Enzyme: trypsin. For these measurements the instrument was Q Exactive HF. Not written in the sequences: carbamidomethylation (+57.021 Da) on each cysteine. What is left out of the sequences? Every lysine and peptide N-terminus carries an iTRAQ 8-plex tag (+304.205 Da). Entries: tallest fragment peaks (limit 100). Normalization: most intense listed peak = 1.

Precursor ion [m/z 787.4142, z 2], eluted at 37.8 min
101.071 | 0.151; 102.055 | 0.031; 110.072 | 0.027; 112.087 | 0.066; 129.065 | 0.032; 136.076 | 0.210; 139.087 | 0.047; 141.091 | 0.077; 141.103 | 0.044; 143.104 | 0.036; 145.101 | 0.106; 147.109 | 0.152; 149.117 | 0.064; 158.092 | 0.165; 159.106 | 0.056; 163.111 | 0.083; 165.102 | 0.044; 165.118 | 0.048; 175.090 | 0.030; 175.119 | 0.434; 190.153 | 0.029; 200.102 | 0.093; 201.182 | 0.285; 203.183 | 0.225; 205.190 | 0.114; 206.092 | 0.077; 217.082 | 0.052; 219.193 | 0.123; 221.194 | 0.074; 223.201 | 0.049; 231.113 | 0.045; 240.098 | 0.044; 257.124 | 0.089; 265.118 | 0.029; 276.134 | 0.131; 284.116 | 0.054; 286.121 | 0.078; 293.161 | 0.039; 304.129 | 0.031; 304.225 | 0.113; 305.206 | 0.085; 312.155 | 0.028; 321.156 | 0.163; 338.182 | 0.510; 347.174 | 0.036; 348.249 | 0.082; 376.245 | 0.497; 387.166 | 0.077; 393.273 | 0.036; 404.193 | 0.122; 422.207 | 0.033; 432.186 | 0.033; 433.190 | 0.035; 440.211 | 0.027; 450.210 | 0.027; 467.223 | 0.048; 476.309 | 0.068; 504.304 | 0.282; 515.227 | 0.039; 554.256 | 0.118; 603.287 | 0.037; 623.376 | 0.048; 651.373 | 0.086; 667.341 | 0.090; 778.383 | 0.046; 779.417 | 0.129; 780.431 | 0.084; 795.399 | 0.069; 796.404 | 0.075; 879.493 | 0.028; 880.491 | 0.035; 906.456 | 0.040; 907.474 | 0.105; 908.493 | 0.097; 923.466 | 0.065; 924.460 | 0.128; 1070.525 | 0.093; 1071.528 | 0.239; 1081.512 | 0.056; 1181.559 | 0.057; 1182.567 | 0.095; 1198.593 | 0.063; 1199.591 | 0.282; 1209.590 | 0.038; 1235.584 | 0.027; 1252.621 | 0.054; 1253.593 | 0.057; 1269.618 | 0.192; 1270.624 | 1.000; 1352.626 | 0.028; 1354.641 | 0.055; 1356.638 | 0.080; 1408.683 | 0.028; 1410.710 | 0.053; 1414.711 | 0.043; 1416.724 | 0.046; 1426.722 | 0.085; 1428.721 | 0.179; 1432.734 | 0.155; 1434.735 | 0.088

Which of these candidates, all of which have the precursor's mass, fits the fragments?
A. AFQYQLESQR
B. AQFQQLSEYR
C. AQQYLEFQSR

AQFQQLSEYR, option B.

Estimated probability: 0.99
Marked peaks:
y1	175.119
y2	338.182
y3	467.223
y4	554.256
y5	667.341
y6	795.399
y7	923.466
y8	1070.525
y9	1198.593
b1	376.245
b2	504.304
b3	651.373
y1-NH3	158.092
y2-NH3	321.156
y9-NH3	1181.559
a2	476.309
a3	623.376
QFQ internal	404.193
immonium Q	101.071
immonium E	102.055
immonium R-NH3	112.087
immonium Y	136.076